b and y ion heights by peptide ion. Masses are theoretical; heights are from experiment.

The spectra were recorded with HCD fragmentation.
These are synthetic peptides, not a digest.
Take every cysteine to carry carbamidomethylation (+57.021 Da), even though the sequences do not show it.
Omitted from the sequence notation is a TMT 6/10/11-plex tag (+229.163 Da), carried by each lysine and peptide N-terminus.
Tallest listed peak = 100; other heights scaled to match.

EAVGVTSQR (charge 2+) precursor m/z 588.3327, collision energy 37
x = 175.119; i = 67.0; ann = y(1)
x = 303.178; i = 7.0; ann = y(2)
x = 359.213; i = 50.0; ann = b(1)
x = 390.210; i = 6.0; ann = y(3)
x = 430.250; i = 50.0; ann = b(2)
x = 491.257; i = 10.0; ann = y(4)
x = 529.318; i = 40.0; ann = b(3)
x = 586.340; i = 100.0; ann = b(4)
x = 590.326; i = 5.0; ann = y(5)
x = 647.347; i = 43.0; ann = y(6)
x = 685.408; i = 79.0; ann = b(5)
x = 746.416; i = 28.0; ann = y(7)
x = 786.456; i = 41.0; ann = b(6)
x = 817.453; i = 68.0; ann = y(8)
x = 873.488; i = 15.0; ann = b(7)
x = 1001.547; i = 19.0; ann = b(8)

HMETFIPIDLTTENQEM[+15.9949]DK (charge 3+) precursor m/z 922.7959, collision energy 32
x = 314.160; i = 2.0; ann = b(3)++
x = 364.684; i = 9.0; ann = b(4)++
x = 367.229; i = 6.0; ann = b(1)
x = 376.276; i = 26.0; ann = y(1)
x = 438.218; i = 17.0; ann = b(5)++
x = 448.223; i = 1.0; ann = y(5)++
x = 491.303; i = 14.0; ann = y(2)
x = 494.760; i = 11.0; ann = b(6)++
x = 498.270; i = 4.0; ann = b(2)
x = 505.245; i = 3.0; ann = y(6)++
x = 543.286; i = 5.0; ann = b(7)++
x = 627.312; i = 8.0; ann = b(3)
x = 638.338; i = 15.0; ann = y(3)
x = 657.342; i = 18.0; ann = b(9)++
x = 713.884; i = 3.0; ann = b(10)++
x = 728.360; i = 13.0; ann = b(4)
x = 764.408; i = 3.0; ann = b(11)++
x = 767.381; i = 19.0; ann = y(4)
x = 875.428; i = 51.0; ann = b(5)
x = 895.439; i = 9.0; ann = y(5)
x = 946.480; i = 3.0; ann = y(14)++
x = 988.512; i = 100.0; ann = b(6)
x = 1000.503; i = 2.0; ann = b(15)++
x = 1009.482; i = 12.0; ann = y(6)
x = 1138.525; i = 7.0; ann = y(7)
x = 1198.649; i = 5.0; ann = b(8)
x = 1239.572; i = 6.0; ann = y(8)
x = 1313.676; i = 6.0; ann = b(9)
x = 1340.620; i = 5.0; ann = y(9)
x = 1426.760; i = 3.0; ann = b(10)

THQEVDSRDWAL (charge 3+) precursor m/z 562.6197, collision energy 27
x = 132.102; i = 23.0; ann = y(1)
x = 203.139; i = 11.0; ann = y(2)
x = 234.642; i = 4.0; ann = b(2)++
x = 298.671; i = 38.0; ann = b(3)++
x = 331.218; i = 4.0; ann = b(1)
x = 363.193; i = 100.0; ann = b(4)++
x = 412.727; i = 27.0; ann = b(5)++
x = 468.277; i = 49.0; ann = b(2)
x = 470.240; i = 18.0; ann = b(6)++
x = 596.335; i = 4.0; ann = b(3)
x = 609.791; i = 11.0; ann = y(10)++
x = 649.320; i = 14.0; ann = b(9)++
x = 742.360; i = 32.0; ann = b(10)++
x = 747.378; i = 18.0; ann = y(6)
x = 777.879; i = 73.0; ann = b(11)++
x = 862.405; i = 37.0; ann = y(7)
x = 961.474; i = 27.0; ann = y(8)
x = 1090.516; i = 18.0; ann = y(9)

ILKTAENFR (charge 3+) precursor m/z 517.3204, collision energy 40
x = 175.119; i = 100.0; ann = y(1)
x = 322.187; i = 17.0; ann = y(2)
x = 343.254; i = 62.0; ann = b(1)
x = 407.302; i = 38.0; ann = b(3)++
x = 436.230; i = 47.0; ann = y(3)
x = 456.338; i = 27.0; ann = b(2)
x = 457.826; i = 41.0; ann = b(4)++
x = 493.344; i = 51.0; ann = b(5)++
x = 547.811; i = 17.0; ann = y(7)++
x = 557.865; i = 77.0; ann = b(6)++
x = 565.273; i = 10.0; ann = y(4)
x = 604.353; i = 50.0; ann = y(8)++
x = 614.887; i = 68.0; ann = b(7)++
x = 636.310; i = 20.0; ann = y(5)
x = 688.421; i = 26.0; ann = b(8)++
x = 737.358; i = 32.0; ann = y(6)
x = 813.596; i = 1.0; ann = b(3)
x = 1094.616; i = 4.0; ann = y(7)
x = 1207.700; i = 4.0; ann = y(8)
x = 1228.767; i = 1.0; ann = b(7)

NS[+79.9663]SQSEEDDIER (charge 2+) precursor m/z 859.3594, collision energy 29
x = 175.119; i = 58.0; ann = y(1)
x = 304.162; i = 10.0; ann = y(2)
x = 344.213; i = 30.0; ann = b(1)
x = 417.246; i = 100.0; ann = y(3)
x = 511.211; i = 29.0; ann = b(2)
x = 532.273; i = 74.0; ann = y(4)
x = 647.299; i = 20.0; ann = y(5)
x = 726.302; i = 16.0; ann = b(4)
x = 776.342; i = 23.0; ann = y(6)
x = 905.385; i = 13.0; ann = y(7)
x = 942.377; i = 9.0; ann = b(6)
x = 992.417; i = 23.0; ann = y(8)
x = 1071.419; i = 11.0; ann = b(7)
x = 1120.475; i = 8.0; ann = y(9)
x = 1186.446; i = 23.0; ann = b(8)
x = 1207.507; i = 59.0; ann = y(10)
x = 1301.473; i = 27.0; ann = b(9)
x = 1543.600; i = 12.0; ann = b(11)

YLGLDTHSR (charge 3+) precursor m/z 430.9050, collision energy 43
x = 175.119; i = 30.0; ann = y(1)
x = 200.109; i = 35.0; ann = y(3)++
x = 250.632; i = 8.0; ann = y(4)++
x = 262.151; i = 54.0; ann = y(2)
x = 393.234; i = 100.0; ann = b(1)
x = 399.210; i = 28.0; ann = y(3)
x = 500.258; i = 27.0; ann = y(4)
x = 506.318; i = 40.0; ann = b(2)
x = 563.339; i = 68.0; ann = b(3)
x = 615.284; i = 15.0; ann = y(5)
x = 676.423; i = 4.0; ann = b(4)
x = 728.369; i = 1.0; ann = y(6)
x = 785.390; i = 2.0; ann = y(7)
x = 791.450; i = 8.0; ann = b(5)